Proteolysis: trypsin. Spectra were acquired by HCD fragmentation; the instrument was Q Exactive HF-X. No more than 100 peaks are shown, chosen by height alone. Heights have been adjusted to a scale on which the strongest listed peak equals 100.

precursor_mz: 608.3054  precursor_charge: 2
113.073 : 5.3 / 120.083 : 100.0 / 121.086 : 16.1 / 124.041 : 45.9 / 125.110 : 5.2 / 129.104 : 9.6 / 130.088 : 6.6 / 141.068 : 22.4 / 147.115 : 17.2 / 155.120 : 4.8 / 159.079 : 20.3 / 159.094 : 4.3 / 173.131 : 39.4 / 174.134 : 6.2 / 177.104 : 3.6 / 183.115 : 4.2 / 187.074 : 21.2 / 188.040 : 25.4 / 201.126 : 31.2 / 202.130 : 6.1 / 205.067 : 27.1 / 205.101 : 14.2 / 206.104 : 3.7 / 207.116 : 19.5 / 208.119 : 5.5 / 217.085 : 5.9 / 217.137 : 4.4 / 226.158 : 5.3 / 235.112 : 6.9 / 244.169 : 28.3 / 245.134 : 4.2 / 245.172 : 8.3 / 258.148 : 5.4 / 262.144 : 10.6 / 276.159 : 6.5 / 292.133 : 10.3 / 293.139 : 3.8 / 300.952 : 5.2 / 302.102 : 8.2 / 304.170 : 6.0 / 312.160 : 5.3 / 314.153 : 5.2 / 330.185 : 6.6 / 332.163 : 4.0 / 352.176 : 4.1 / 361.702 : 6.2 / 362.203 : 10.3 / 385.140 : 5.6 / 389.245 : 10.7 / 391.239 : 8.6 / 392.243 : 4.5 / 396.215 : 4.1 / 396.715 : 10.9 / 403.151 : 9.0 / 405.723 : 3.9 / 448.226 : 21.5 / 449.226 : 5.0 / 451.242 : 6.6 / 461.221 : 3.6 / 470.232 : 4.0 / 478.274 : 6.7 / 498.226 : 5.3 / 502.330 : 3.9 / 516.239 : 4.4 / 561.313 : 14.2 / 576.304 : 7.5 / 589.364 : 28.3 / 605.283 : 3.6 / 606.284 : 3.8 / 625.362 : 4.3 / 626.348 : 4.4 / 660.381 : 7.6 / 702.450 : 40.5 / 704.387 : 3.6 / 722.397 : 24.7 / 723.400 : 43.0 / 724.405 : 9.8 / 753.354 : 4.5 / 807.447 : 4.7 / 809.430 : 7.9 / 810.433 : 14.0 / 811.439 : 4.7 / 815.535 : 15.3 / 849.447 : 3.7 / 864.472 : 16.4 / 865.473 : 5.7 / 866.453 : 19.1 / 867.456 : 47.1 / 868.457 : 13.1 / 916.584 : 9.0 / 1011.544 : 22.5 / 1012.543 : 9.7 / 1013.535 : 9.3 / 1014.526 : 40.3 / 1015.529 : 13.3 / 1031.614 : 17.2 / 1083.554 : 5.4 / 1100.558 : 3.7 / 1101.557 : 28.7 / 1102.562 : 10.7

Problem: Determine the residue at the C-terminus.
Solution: Lysine [K].

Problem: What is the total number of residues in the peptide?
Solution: The peptide is 10 residues long.

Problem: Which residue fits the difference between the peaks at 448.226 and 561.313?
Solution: It works out to 113.087, which fits leucine or isoleucine (L/I) (residue mass 113.084).

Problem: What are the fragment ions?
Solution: y1 +K at 147.115, y2 +D at 262.144, y3 +W at 448.226, y4 +I at 561.313, y5 +V at 660.381, y6 +F at 807.447, y7 +G at 864.472, y8 +F at 1011.544, b2 +GM[+15.9949] at 205.067, y1-18 at 129.104, y1-17 at 130.088, b2-64 at 141.068, b7-64 at 704.387, precursor-64^2 at 576.304, int. GFV at 304.170, int. FGFV at 451.242, F immonium at 120.083, W immonium at 159.094, F immonium 13C at 121.086, y3 13C at 449.226, y7 13C at 865.473, y8 13C at 1012.543

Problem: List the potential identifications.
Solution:
1) GM[+15.9949]FGFVIWDK, probability 0.99
Another precursor seems to contribute: LSFGSPFSFPK, 2+, precursor 607.33. Ions: b2 at 201.126, y2 at 244.169, y3 at 391.239, y4 at 478.274, y6 at 722.397, y7 at 809.430, y8 at 866.453, y10 at 1100.558